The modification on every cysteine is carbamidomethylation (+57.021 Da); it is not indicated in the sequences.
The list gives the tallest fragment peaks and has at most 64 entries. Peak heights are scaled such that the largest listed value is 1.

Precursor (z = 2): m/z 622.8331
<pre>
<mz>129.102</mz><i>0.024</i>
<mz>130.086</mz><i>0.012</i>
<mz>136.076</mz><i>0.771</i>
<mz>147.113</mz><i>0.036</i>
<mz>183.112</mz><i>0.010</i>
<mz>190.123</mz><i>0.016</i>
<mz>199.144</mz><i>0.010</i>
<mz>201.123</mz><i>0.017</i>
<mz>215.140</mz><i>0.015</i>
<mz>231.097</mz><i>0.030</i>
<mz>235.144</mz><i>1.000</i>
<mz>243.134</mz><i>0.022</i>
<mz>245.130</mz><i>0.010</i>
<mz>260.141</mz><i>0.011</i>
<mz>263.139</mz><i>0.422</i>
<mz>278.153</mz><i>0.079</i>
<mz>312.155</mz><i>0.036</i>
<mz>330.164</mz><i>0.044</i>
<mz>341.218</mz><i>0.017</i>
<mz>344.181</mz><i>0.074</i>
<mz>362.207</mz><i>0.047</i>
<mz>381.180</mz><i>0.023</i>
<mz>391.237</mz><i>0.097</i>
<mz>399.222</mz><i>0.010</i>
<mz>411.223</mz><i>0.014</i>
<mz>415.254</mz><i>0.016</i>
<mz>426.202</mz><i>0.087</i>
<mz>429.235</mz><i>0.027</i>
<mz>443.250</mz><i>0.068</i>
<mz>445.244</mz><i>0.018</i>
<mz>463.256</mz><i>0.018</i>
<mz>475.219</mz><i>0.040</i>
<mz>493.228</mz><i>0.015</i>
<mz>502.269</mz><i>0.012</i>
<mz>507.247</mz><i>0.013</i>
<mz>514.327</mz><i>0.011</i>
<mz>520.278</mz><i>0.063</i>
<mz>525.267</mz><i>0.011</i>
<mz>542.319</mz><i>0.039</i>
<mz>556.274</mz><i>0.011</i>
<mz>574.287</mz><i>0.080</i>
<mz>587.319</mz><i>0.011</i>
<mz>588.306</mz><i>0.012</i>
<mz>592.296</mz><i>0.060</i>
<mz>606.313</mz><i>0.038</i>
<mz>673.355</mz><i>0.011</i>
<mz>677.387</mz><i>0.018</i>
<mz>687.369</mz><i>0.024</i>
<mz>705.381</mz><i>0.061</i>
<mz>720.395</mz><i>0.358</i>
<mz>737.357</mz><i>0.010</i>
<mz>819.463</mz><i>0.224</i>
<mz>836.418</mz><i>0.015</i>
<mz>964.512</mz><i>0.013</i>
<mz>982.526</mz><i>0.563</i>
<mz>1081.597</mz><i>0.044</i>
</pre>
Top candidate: YVYVVTELMK
Estimated probability: 0.99
Formula: C59H93N11O16S | Precursor mass error: -0.5 ppm | Neutral mass: 1243.652 Da | Residues the ladder does not order: V5-T6
Peak assignments: {"129.102": "y(1)-H2O", "130.086": "y(1)-NH3", "136.076": "Y immonium", "147.113": "y(1)", "183.112": "internal VT-H2O", "199.144": "internal VV", "201.123": "internal VT", "215.140": "internal EL-CO", "231.097": "internal TE", "235.144": "a(2)", "243.134": "internal EL", "245.130": "b(2)-H2O", "260.141": "y(2)-H2O", "263.139": "b(2)", "278.153": "y(2)", "312.155": "internal VTE-H2O", "330.164": "internal VTE", "344.181": "internal TEL", "362.207": "internal VYV", "391.237": "y(3)", "426.202": "b(3)", "429.235": "internal VVTE", "443.250": "internal VTEL", "463.256": "internal YVVT", "475.219": "internal TELM", "502.269": "y(4)-H2O", "520.278": "y(4)", "525.267": "b(4)", "720.395": "y(6)", "819.463": "y(7)", "836.418": "b(7)-H2O", "964.512": "y(8)-H2O", "982.526": "y(8)", "1081.597": "y(9)"}

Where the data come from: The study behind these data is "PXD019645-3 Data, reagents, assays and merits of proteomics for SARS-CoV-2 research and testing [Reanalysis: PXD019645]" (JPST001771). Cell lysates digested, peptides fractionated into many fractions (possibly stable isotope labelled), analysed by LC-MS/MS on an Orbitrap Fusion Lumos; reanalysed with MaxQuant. Experimental condition: material: cells. Digestion was done with trypsin. Measured on Orbitrap Fusion Lumos.